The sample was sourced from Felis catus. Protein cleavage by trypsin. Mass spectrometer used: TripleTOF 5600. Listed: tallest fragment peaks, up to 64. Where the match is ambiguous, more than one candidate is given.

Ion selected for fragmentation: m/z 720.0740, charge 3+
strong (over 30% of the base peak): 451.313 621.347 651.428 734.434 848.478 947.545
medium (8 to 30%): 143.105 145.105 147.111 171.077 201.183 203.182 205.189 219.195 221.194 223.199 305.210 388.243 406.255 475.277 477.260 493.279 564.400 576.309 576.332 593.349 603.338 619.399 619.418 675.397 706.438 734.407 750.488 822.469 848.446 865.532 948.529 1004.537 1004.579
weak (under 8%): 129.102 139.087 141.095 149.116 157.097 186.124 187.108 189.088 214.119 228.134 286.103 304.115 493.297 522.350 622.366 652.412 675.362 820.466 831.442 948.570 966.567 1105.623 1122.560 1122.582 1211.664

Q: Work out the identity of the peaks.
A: y1 +K[iTRAQ8plex] = 451.313, y2 +L = 564.400, y3 +S = 651.428, y4 +V = 750.488, y5 +D = 865.532, y6 +T = 966.567, y9 +GTS = 1211.664, b1 +[iTRAQ8plex]-T = 406.255, b2 +S = 493.297, b3 +Q = 621.347, b4 +L = 734.434, b5 +N = 848.478, b6 +V = 947.545, b7 +G = 1004.579, b8 +T = 1105.623, y6-18 = 948.570, b2-18 = 475.277, b3-18 = 603.338, b5-17 = 831.442, a3 = 593.349, a4 = 706.438, internal VG-28 = 129.102, internal VG = 157.097, internal NV-28 = 186.124, internal VS = 187.108, internal NV = 214.119, internal LN = 228.134, internal STD-18 = 286.103, internal STD = 304.115, whole tag = 305.210

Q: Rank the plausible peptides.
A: [iTRAQ8plex]-TSQLNVGTSTDVSLK[iTRAQ8plex]
Chance of being right: 0.99